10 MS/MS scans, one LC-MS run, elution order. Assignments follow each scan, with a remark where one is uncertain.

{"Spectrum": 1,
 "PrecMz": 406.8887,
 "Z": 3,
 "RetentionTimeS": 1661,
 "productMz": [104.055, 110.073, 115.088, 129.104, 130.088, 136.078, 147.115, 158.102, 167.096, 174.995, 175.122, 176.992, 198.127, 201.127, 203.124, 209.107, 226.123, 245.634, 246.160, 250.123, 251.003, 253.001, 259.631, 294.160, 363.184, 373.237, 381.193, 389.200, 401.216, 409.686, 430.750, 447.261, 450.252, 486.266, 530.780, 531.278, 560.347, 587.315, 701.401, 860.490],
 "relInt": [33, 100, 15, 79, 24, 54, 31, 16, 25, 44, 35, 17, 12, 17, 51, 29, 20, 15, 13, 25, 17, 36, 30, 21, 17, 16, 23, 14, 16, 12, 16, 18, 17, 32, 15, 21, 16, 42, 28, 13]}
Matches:
  H(cam)SVHGNELLR (confidence 0.30)
  (cam)-HSVHGNELLR (confidence 0.05)
  other (confidence 0.65)
Positional isomers that this scan does not fully resolve.
Fragment matches for the leading candidate: immonium H at 110.07 | y(1) at 175.12 | b(4)^2 at 259.63 | y(6) at 701.40 | a(1) at 167.10 | b(3) at 381.19 | internal VHG at 294.16 | b(3)-18 at 363.18 | precursor-17^3 at 401.22 | b(7)^2 at 409.69

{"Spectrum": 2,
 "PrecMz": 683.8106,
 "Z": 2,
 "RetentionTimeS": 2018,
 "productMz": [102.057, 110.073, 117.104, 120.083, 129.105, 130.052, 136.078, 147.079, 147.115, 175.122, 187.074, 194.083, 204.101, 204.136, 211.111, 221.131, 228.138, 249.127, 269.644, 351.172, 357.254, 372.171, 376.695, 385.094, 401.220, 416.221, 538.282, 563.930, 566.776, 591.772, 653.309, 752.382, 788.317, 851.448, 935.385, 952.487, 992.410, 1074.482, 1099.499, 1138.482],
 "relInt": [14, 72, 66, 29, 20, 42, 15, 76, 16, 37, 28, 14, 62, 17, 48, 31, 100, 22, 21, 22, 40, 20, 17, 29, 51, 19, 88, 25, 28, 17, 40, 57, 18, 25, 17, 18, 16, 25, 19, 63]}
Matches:
  VQPMHSTSM(ox)FGQ selected as M+1 (confidence 0.40)
  VQPM(ox)HSTSMFGQ selected as M+1 (confidence 0.30)
  other (confidence 0.30)
Positional isomers that this scan does not fully resolve.
Fragment matches for the leading candidate: b(2) at 228.14 | y(1) at 147.08 | immonium H at 110.07 | y(10) at 1138.48 | y(2) at 204.10 | b(2)-17 at 211.11 | y(1)-17 at 130.05 | immonium F at 120.08 | y(2)-17 at 187.07 | y(10)-64 at 1074.48 | y(3) at 351.17

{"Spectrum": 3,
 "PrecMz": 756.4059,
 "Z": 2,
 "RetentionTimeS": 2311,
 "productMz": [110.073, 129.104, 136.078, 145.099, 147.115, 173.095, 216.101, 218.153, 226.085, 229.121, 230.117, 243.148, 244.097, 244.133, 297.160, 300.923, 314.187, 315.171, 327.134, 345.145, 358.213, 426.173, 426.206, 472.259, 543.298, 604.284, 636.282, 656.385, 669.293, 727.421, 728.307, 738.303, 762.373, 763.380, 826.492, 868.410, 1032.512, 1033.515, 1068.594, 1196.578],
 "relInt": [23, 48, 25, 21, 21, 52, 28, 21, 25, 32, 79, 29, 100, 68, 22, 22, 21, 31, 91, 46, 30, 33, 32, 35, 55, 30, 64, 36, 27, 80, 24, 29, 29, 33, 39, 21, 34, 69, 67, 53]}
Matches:
  NETVGNAVALANKPN (confidence 0.99)
Explained intensity: 50%
Backbone bonds with an ion: 10 of 14
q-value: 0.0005
Fragment matches: b(2) at 244.10 | b(3)-18 at 327.13 | y(7) at 727.42 | y(2) at 230.12 | y(11) at 1068.59 | y(5) at 543.30 | b(3) at 345.15 | y(8) at 826.49 | y(6) at 656.39 | y(4) at 472.26 | b(4)-18 at 426.21 | y(3) at 358.21 | internal NK at 243.15 | a(2) at 216.10 | b(7)-17 at 669.29 | b(2)-18 at 226.09 | internal ANK at 314.19

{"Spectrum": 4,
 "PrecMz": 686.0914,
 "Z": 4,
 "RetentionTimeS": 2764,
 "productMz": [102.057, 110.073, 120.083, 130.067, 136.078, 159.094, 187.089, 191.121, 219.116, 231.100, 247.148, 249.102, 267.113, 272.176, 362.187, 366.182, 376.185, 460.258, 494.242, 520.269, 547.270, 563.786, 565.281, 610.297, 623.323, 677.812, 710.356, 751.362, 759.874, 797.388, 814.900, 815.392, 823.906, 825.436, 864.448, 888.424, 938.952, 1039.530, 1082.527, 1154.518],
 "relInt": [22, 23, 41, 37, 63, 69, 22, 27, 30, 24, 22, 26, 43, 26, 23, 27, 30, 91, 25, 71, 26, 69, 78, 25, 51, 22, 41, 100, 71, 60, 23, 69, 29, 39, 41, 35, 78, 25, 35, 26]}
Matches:
  EHVQAWLTEQGLEHGEVSSYSTPR selected as M+1 (confidence 0.99)
Explained intensity: 73%
Backbone bonds with an ion: 16 of 23
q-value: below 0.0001
From protein: Glycine--tRNA ligase beta subunit (glyS, A0A1D2LCX4)
Fragment matches: b(6) at 751.36 | y(4) at 460.26 | y(17)^2 at 938.95 | b(5) at 565.28 | y(14)^2 at 759.87 | y(15)-17^2 at 815.39 | immonium W at 159.09 | immonium Y at 136.08 | y(7) at 797.39 | y(5) at 623.32 | b(2) at 267.11 | y(6) at 710.36 | b(7) at 864.45 | y(16)^2 at 888.42 | y(10) at 1082.53 | b(6)^2 at 376.19 | y(15)^2 at 823.91 | b(3) at 366.18 | b(5)-18 at 547.27 | b(2)-18 at 249.10 | y(2) at 272.18 | y(11)^2 at 610.30 | b(4) at 494.24 | internal TE at 231.10 | y(15)-18^2 at 814.90 | immonium H at 110.07 | a(1) at 102.06

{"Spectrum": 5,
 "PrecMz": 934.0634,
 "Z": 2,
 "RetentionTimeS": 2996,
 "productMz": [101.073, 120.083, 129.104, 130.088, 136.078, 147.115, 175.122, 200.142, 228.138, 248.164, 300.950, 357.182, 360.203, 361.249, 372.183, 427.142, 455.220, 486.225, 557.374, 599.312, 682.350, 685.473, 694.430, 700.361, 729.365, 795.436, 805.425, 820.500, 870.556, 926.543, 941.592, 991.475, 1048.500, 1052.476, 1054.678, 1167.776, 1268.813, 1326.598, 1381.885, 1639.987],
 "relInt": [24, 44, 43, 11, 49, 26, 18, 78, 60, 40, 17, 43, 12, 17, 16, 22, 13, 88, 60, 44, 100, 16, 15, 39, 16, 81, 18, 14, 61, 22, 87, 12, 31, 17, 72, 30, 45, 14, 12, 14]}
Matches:
  (cam)-AVEELTLIAGQKPVITK (confidence 0.75)
  other (confidence 0.25)
Fragment matches: b(6)-18 at 682.35 | b(4) at 486.23 | y(9) at 941.59 | b(7)-18 at 795.44 | a(2) at 200.14 | y(10) at 1054.68 | y(8) at 870.56 | y(5) at 557.37 | b(2) at 228.14 | y(12) at 1268.81 | b(5) at 599.31 | b(3) at 357.18 | y(1)-18 at 129.10 | y(2) at 248.16 | b(6) at 700.36 | y(1) at 147.12 | a(1) at 101.07 | y(3) at 361.25 | internal EEL at 372.18 | y(6) at 685.47 | y(15)^2 at 820.50 | y(15) at 1639.99 | y(1)-17 at 130.09

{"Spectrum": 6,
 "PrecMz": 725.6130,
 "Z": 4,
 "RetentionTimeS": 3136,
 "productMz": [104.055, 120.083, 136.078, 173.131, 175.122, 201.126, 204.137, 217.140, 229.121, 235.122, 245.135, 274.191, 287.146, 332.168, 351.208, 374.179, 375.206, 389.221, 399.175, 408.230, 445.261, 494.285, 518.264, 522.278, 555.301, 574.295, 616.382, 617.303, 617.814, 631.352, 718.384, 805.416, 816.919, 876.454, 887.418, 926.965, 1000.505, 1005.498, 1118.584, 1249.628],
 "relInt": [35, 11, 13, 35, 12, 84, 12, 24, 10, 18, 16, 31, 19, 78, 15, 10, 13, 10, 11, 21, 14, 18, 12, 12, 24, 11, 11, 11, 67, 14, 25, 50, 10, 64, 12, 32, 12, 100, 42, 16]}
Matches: no peptide assigned

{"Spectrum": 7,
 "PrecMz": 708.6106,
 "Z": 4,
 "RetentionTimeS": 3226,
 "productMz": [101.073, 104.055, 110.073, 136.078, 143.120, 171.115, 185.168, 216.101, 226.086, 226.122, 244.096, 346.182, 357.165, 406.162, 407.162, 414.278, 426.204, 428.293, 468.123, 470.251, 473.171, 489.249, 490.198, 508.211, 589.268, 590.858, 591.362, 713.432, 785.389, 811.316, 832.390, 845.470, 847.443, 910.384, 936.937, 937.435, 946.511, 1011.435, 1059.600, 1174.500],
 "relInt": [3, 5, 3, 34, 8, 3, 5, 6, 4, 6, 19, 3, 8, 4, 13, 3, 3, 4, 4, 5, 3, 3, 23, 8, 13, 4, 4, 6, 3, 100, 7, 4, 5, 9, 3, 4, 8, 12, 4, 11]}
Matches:
  LSYHSDPLKEIGNDAQMSMPIQLDK selected as M+1 (confidence 0.25)
  other (confidence 0.75)
Fragment matches: immonium Y at 136.08 | y(6) at 713.43 | immonium M at 104.06 | b(14)^2 at 785.39 | b(3)-18 at 346.18 | immonium H at 110.07

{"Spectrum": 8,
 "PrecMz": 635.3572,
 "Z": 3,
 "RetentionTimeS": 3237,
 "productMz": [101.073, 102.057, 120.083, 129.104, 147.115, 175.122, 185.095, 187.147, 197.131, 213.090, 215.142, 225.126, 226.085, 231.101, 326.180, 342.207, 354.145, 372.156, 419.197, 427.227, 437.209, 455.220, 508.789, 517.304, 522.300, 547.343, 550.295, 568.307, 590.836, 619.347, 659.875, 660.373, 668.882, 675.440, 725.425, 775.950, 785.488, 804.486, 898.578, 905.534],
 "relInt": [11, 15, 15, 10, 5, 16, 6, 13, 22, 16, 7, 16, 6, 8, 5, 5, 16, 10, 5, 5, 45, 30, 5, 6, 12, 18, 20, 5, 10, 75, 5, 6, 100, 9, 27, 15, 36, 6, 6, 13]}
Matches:
  E(-h2o)LETIVGFQTEKPFKR (confidence 0.45)
  ELE(-h2o)TIVGFQTEKPFKR (confidence 0.40)
  other (confidence 0.15)
Positional isomers that this scan does not fully resolve.
Fragment matches for the leading candidate: y(11)^2 at 668.88 | y(10)^2 at 619.35 | b(4)-18 at 437.21 | b(4) at 455.22 | y(12)^2 at 725.43 | a(2) at 197.13 | b(5)-18 at 550.30 | y(4) at 547.34 | y(1) at 175.12 | b(2) at 225.13 | internal ET-18 at 213.09 | y(13)^2 at 775.95 | immonium E at 102.06 | immonium F at 120.08 | internal TI-28 at 187.15 | y(7) at 905.53 | immonium Q at 101.07 | y(9)^2 at 590.84 | y(5) at 675.44 | internal ET at 231.10 | internal TI at 215.14 | y(8)^2 at 517.30 | y(11)-17^2 at 660.37 | y(6) at 804.49 | a(3) at 326.18 | y(8)-17^2 at 508.79 | y(11)-18^2 at 659.88 | b(5) at 568.31 | a(4) at 427.23

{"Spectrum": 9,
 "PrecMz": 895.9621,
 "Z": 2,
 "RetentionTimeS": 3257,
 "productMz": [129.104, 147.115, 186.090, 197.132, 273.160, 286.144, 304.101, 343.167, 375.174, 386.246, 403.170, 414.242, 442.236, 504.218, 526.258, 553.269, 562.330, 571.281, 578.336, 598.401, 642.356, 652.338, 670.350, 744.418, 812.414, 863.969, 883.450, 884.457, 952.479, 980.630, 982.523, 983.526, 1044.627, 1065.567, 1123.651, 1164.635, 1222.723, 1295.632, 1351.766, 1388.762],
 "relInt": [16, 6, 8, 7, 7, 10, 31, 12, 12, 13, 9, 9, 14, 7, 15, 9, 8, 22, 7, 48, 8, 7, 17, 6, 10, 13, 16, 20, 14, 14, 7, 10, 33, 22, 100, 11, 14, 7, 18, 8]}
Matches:
  GMDVTDQPALDKLM(ox)IK (confidence 0.70)
  other (confidence 0.30)
Fragment matches: y(9) at 1044.63 | b(3) at 304.10 | y(1)-18 at 129.10 | y(9)-64 at 980.63 | precursor-64^2 at 863.97 | a(4) at 375.17 | b(4) at 403.17 | y(12) at 1388.76 | y(10)-17^2 at 578.34 | b(5) at 504.22 | y(13)^2 at 744.42 | y(1) at 147.12

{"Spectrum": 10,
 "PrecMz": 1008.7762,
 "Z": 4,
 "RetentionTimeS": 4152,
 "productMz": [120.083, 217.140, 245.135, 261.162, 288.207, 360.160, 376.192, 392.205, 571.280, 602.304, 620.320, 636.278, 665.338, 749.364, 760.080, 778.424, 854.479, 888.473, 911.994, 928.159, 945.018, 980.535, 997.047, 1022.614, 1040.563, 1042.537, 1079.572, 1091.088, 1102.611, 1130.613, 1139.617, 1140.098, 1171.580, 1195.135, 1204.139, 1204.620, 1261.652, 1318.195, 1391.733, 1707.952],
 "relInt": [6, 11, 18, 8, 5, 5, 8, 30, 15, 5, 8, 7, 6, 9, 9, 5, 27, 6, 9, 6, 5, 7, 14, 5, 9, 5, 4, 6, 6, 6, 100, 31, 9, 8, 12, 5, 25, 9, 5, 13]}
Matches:
  ELSEHLLASKPADLEAALASEINAGETVETYITTAMNK selected as M+1 (confidence 0.55)
  other (confidence 0.45)
Fragment matches: y(3) at 392.21 | y(10) at 1171.58 | y(2) at 261.16 | b(19)^2 at 980.54 | y(6) at 665.34 | b(17)^2 at 888.47 | y(7) at 778.42 | b(13) at 1391.73 | y(9) at 1042.54 | b(18)^2 at 945.02 | b(21)-18^2 at 1079.57

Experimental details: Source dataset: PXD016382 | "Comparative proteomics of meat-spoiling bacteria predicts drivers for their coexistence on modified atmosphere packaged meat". The sample: material: bacterial cells; medium: meat simulation medium; time: exponential growth phase. The sample was digested using trypsin. Recorded with HCD fragmentation (instrument: Q Exactive HF-X).